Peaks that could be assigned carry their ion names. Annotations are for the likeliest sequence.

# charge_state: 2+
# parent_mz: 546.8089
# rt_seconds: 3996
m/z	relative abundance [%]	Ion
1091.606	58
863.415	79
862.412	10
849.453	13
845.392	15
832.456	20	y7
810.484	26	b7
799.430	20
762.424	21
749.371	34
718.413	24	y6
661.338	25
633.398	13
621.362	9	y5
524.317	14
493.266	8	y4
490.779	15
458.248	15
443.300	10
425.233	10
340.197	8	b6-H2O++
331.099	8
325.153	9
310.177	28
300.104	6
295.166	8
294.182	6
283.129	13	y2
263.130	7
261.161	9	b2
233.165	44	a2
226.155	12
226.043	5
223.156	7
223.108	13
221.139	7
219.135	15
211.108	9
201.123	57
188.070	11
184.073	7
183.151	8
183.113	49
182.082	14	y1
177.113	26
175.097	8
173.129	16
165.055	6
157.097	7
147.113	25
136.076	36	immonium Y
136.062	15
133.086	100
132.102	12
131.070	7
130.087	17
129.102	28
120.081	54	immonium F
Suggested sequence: FINPKPITY
Probability: 99%
Modified residues: none
Elemental formula: C54H81N11O13
Intensity explained: 23%
Bond coverage: 6 of 8
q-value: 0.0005
Protein match: Sphingolipid delta(4)-desaturase DES1 (DEGS1, O15121)
Residues: 176-184
Organism: Homo sapiens
Neutral mass: 1091.603 Da
Order not fixed by the main ion series: F1-I2, P6-I7

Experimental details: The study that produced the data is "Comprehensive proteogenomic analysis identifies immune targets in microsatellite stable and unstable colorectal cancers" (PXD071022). Species sampled: Homo sapiens. Recorded for this sample: material: primary tumor tissue (colon); clinical group: gastrointestinal stromal tumor; extract: HLA class I peptides (W6/32 immunoprecipitation). Digestion: none; peptides measured without protease treatment. Tandem mass spectra were obtained on Orbitrap Ascend.